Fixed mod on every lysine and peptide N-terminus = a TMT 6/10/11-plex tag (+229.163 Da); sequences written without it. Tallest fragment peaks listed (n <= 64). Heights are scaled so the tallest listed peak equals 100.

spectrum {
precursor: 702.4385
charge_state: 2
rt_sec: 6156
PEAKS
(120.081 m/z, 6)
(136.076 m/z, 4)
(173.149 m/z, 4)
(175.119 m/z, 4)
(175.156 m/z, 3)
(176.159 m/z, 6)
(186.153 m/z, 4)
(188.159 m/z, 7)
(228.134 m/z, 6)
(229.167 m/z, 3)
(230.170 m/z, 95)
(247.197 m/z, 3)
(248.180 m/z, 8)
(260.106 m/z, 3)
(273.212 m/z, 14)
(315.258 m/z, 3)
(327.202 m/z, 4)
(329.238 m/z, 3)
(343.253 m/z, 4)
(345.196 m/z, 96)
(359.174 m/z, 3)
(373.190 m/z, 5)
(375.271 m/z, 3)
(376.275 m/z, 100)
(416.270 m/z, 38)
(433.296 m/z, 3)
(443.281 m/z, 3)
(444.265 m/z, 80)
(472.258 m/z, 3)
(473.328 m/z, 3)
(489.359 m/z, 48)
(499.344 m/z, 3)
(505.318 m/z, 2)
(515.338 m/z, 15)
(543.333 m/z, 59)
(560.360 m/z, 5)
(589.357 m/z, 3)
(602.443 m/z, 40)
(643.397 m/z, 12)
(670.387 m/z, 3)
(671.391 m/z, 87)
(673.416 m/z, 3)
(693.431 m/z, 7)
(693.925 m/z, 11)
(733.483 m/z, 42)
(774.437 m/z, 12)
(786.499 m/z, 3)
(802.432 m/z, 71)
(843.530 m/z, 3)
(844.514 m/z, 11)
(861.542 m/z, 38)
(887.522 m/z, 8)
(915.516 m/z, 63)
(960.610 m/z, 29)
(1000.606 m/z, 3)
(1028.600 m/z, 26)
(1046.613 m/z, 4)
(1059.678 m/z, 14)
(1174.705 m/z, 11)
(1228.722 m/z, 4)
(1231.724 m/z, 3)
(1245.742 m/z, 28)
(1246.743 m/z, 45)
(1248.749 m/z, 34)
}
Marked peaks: 228.134 = int(VQ) | 230.170 = tag ion | 260.106 = int(QM) | 327.202 = int(VVQ) | 345.196 = b1 | 359.174 = int(VQM) | 373.190 = int(QML) | 376.275 = y1 | 416.270 = a2 | 444.265 = b2 | 472.258 = int(VQML) | 489.359 = y2 | 515.338 = a3 | 543.333 = b3 | 602.443 = y3 | 643.397 = a4 | 671.391 = b4 | 693.431 = precursor-H2O(2+) | 693.925 = precursor-NH3(2+) | 733.483 = y4 | 774.437 = a5 | 802.432 = b5 | 844.514 = y5-NH3 | 861.542 = y5 | 887.522 = a6 | 915.516 = b6 | 960.610 = y6 | 1000.606 = a7 | 1028.600 = b7 | 1059.678 = y7
Best match: DVVQMLIK
Certainty: confident
Could also be: none
PTMs: only the fixed ones | Elemental formula: C58[13C]8H116N12[15N]2O16S | Precursor error: +0.1 ppm | Intensity explained: 81% | Organism: Drosophila melanogaster | Order not shown by the fragments: none

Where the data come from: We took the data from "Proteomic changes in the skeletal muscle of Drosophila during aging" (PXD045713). Organism of origin: Drosophila melanogaster. The digestion used trypsin. Fragment spectra were generated by HCD and measured on Orbitrap Fusion.